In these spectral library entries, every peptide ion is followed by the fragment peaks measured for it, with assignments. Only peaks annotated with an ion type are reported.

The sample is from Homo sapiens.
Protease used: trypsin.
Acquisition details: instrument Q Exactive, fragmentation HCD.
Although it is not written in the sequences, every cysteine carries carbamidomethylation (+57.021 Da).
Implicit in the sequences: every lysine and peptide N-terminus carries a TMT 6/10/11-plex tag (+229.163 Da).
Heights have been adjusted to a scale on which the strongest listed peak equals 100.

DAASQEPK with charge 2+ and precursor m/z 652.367
-----
230.17:86.1% = cleaved tag
345.20:35.9% = b1
376.28:21.6% = y1
388.24:16.6% = a2
416.23:29.0% = b2
459.28:3.8% = a3
473.33:100.0% = y2
487.27:23.4% = b3
574.30:7.5% = b4
584.36:6.9% = y3-H2O
602.37:7.7% = y3
643.36:6.9% = prec-H2O++
674.37:5.3% = a5
684.35:12.2% = b5-H2O
702.36:24.6% = b5
803.41:16.6% = a6
817.46:5.9% = y5
831.40:41.9% = b6
-----
Estimated confidence: secure

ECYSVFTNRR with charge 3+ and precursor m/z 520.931
-----
120.08:58.8% = imm(F)
133.04:17.1% = imm(C(cam))
136.08:85.4% = imm(Y)
158.09:3.7% = y1-NH3
175.12:89.6% = y1
214.62:4.3% = y3-NH3++
230.17:75.9% = cleaved tag
296.11:17.4% = internal CY-CO
324.10:4.5% = internal CY
331.22:15.7% = y2
338.68:3.7% = y5-NH3++
347.19:4.8% = y5++
359.21:40.1% = b1
428.24:34.8% = y3-NH3
491.25:20.8% = a2
514.93:4.5% = prec-H2O+++
519.24:100.0% = b2
529.28:40.8% = y4-NH3
546.31:13.3% = y4
601.79:23.0% = y9++
654.31:24.3% = a3
676.35:61.0% = y5-NH3
682.31:50.9% = b3
693.38:13.7% = y5
741.34:22.6% = a4
751.33:34.4% = b4-H2O
769.34:69.0% = b4
775.42:22.6% = y6-NH3
840.42:13.2% = a5
850.39:11.4% = b5-H2O
862.45:26.1% = y7-NH3
868.40:6.4% = b5
1185.55:4.2% = y9-NH3
-----
Estimated confidence: secure

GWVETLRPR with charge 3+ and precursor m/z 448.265
-----
158.09:7.8% = y1-NH3
159.09:100.0% = imm(W)
175.12:35.1% = y1
187.14:11.4% = internal TL-CO
215.14:4.5% = internal TL
230.17:65.9% = cleaved tag
254.16:8.5% = y2-H2O
255.14:29.2% = y2-NH3
259.20:8.3% = a1
271.18:9.6% = y4++
272.17:45.0% = y2
287.19:27.9% = b1
321.71:37.0% = y5++
386.22:3.9% = y6++
411.25:32.4% = y3-NH3
442.26:9.8% = prec-H2O+++
445.28:50.2% = a2
473.27:98.5% = b2
524.33:27.9% = y4-NH3
528.80:10.1% = y8++
544.35:17.7% = a3
572.34:53.4% = b3
625.38:37.8% = y5-NH3
642.40:9.0% = y5
673.38:8.1% = a4
701.38:28.8% = b4
753.44:4.2% = y6-H2O
754.42:32.9% = y6-NH3
771.45:7.7% = y6
802.43:5.3% = b5
853.49:19.1% = y7-NH3
-----
Estimated confidence: secure

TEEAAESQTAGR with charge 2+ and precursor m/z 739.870
-----
158.09:11.4% = y1-NH3
175.12:47.7% = y1
230.17:100.0% = cleaved tag
286.15:10.2% = y3-NH3
460.26:48.5% = b2
589.30:45.1% = b3
619.32:55.3% = y6
660.34:23.9% = b4
730.87:18.4% = prec-H2O++
731.37:70.8% = b5
860.42:69.8% = b6
890.43:19.0% = y9
947.44:17.1% = b7
1019.47:21.3% = y10
1075.51:14.6% = b8
1148.52:48.6% = y11
-----
Estimated confidence: secure

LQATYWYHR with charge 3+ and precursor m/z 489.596
-----
136.08:93.3% = imm(Y)
157.11:2.3% = y1-H2O
158.09:11.5% = y1-NH3
159.09:61.7% = imm(W)
175.12:69.8% = y1
230.17:100.0% = cleaved tag
273.13:3.2% = internal YH-CO
294.17:2.8% = y2-H2O
295.15:15.9% = y2-NH3
301.13:12.1% = internal YH
312.18:23.6% = y2
315.26:14.4% = a1
322.16:3.2% = internal YW-CO
322.65:9.9% = y4-NH3++
343.25:50.8% = b1
350.15:2.3% = internal YW
443.32:11.8% = a2
454.29:3.5% = b2-NH3
458.21:11.3% = y3-NH3
471.31:88.5% = b2
475.24:52.8% = y3
487.21:2.6% = internal WYH
514.35:24.5% = a3
542.35:51.7% = b3
615.40:9.3% = a4
625.39:31.5% = b4-H2O
643.40:35.9% = b4
644.30:3.5% = y4-NH3
661.32:47.8% = y4
788.46:2.8% = b5-H2O
806.46:7.9% = b5
824.38:19.3% = y5
-----
Estimated confidence: secure